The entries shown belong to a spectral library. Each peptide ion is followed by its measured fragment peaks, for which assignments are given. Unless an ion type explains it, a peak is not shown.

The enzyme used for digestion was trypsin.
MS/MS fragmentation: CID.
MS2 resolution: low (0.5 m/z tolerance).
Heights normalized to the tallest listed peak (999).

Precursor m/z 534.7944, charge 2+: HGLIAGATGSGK
<pre>
> m/z:195.1 relInt:152 id:b2
> m/z:204.1 relInt:51 id:y2
> m/z:290.1 relInt:223 id:b3-H2O
> m/z:308.1 relInt:216 id:b3
> m/z:348.3 relInt:52 id:y4
> m/z:393.3 relInt:80 id:a4
> m/z:403.3 relInt:51 id:b4-H2O
> m/z:421.3 relInt:274 id:b4
> m/z:422.3 relInt:49 id:b4 isotope
> m/z:449.2 relInt:54 id:y5
> m/z:492.3 relInt:163 id:b5
> m/z:520.4 relInt:47 id:y6
> m/z:526.0 relInt:999 id:prec-H2O^2+
> m/z:577.3 relInt:236 id:y7
> m/z:578.3 relInt:44 id:y7 isotope
> m/z:630.3 relInt:175 id:y8-H2O
> m/z:648.4 relInt:510 id:y8
> m/z:649.4 relInt:279 id:y8 isotope
> m/z:761.4 relInt:496 id:y9
> m/z:762.4 relInt:135 id:y9 isotope
> m/z:857.5 relInt:50 id:y10-NH3
> m/z:865.6 relInt:52 id:b10
> m/z:874.5 relInt:292 id:y10
> m/z:875.5 relInt:116 id:y10 isotope
> m/z:931.6 relInt:377 id:y11
> m/z:932.6 relInt:148 id:y11 isotope
</pre>
Confidence: 99%